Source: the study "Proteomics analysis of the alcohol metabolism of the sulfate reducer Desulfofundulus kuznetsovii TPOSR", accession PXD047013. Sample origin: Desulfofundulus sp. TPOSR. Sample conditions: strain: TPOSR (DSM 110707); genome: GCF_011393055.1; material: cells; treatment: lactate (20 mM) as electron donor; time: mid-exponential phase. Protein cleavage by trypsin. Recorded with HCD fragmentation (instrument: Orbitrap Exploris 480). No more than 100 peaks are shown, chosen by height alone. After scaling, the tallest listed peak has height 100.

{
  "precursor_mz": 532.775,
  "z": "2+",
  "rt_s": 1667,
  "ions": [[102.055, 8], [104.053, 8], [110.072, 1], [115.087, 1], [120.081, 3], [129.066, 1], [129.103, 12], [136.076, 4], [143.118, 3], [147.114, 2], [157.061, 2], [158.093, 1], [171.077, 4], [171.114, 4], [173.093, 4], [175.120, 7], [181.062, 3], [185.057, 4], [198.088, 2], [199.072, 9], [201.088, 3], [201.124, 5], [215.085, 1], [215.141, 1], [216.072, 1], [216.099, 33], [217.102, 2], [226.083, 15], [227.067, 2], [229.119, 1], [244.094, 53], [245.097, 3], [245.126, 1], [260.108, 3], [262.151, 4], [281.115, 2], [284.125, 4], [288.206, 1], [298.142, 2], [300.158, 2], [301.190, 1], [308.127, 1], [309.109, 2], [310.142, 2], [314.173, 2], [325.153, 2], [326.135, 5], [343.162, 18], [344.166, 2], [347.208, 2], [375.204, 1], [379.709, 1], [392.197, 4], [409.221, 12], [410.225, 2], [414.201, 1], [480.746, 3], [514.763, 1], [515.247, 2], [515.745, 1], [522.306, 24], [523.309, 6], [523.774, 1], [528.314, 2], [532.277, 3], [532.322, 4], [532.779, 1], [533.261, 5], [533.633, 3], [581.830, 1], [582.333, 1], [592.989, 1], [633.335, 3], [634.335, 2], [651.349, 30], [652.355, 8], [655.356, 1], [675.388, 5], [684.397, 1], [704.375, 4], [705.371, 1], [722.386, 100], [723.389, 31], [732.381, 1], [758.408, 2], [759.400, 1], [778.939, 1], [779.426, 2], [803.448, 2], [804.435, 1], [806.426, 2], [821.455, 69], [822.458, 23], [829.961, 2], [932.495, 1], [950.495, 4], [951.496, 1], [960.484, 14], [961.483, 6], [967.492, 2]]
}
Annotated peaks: y1 (175.120), y2 (262.151), y3 (409.221), y4 (522.306), y5 (651.349), y6 (722.386), y7 (821.455), y8 (950.495), b2 (244.094), b3 (343.162), b4 (414.201), y1-NH3 (158.093), y2-NH3 (245.126), y3-NH3 (392.197), y5-H2O (633.335), y6-H2O (704.375), y7-H2O (803.448), y7-NH3 (804.435), y8-H2O (932.495), b2-H2O (226.083), b2-NH3 (227.067), b3-H2O (325.153), b3-NH3 (326.135), a2 (216.099), prec-H2O++ (523.774), int VA-CO (143.118), int VA (171.114), int AE-CO (173.093), int AE (201.088), int EV-CO (201.124), int EV (229.119), int EVA (300.158), int AEI (314.173), Imm-E (102.055), Imm-F (120.081), a2 iso1 (217.102), b2 iso1 (245.097), b3 iso1 (344.166), y3 iso1 (410.225), y4 iso1 (523.309), y5-H2O iso1 (634.335), y5 iso1 (652.355), y6 iso1 (723.389), y7 iso1 (822.458), y8 iso1 (951.496)
ID: NEVAEIFSR
Probability correct: 0.99
Next best: -
PTMs: none
Calculated monoisotopic mass: 1063.5298 Da
Share of listed intensity explained: 77%
Cleavages seen: 8 of 8
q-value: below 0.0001
Source protein: Iron-sulfur cluster-binding protein (SAMN02745219_00336, A0A1M6B7J8)
Location: 158-166
Precursor neutral mass: 1063.535 Da
Residues the ladder does not order: none